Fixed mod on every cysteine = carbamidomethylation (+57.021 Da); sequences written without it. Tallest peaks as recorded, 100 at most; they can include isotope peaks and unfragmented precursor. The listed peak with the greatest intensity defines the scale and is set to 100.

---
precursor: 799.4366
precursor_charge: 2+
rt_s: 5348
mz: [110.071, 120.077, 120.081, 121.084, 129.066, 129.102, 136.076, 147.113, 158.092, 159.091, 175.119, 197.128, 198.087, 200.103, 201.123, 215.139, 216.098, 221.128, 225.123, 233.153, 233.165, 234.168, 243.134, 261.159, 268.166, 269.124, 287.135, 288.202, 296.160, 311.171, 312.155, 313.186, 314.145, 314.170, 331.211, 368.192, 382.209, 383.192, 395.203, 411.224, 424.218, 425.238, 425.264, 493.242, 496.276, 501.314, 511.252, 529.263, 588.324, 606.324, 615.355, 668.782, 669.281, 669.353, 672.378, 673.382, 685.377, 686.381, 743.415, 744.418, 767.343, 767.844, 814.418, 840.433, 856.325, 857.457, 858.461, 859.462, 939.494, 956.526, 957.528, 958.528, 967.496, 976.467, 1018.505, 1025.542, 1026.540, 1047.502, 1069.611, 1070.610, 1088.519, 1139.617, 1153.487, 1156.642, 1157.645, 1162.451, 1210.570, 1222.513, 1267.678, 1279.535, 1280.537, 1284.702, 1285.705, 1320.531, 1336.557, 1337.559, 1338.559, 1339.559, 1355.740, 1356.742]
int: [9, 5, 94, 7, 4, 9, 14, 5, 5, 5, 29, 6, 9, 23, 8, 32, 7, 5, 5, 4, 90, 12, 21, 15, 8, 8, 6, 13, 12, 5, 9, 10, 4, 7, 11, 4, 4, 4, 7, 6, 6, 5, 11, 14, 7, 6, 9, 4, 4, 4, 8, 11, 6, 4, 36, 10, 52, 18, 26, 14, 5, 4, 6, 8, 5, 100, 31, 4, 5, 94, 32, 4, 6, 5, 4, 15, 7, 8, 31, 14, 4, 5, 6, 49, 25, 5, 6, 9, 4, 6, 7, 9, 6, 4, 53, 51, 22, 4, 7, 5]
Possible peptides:
#1 ELAQSLVNAGNGLGVR [near certain, 99%]
Modifications: none
Molecular formula: C67H116N22O23
Intensity explained: 51%
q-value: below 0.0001
Observed mass: 1596.859 Da
Order not shown by the fragments: E1-L2, G12-L13, G14-V15
Fragment matches:
129.066: internal AG
158.092: y1-NH3
175.119: y1
198.087: internal QS-H2O
200.103: internal AQ
201.123: internal SL
215.139: a2
216.098: internal QS
225.123: b2-H2O
243.134: b2
269.124: internal AQS-H2O
287.135: internal AQS
296.160: b3-H2O
313.186: internal LAQ
314.170: b3
331.211: y3
424.218: b4-H2O
501.314: y5
511.252: b5-H2O
529.263: b5
615.355: y6
672.378: y7
673.382: y7 isotope
743.415: y8
744.418: y8 isotope
840.433: y9-NH3
857.457: y9
858.461: y9 isotope
859.462: y9 2nd isotope
939.494: y10-NH3
956.526: y10
957.528: y10 isotope
958.528: y10 2nd isotope
1069.611: y11
1070.610: y11 isotope
1139.617: y12-NH3
1156.642: y12
1157.645: y12 isotope
1284.702: y13
1285.705: y13 isotope
1355.740: y14
1356.742: y14 isotope

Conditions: Sample organism: Dicentrarchus labrax. Conditions of this sample: material: liver; time: 85 days of feeding. Protease for the digest: trypsin. Analysis was carried out on Q Exactive.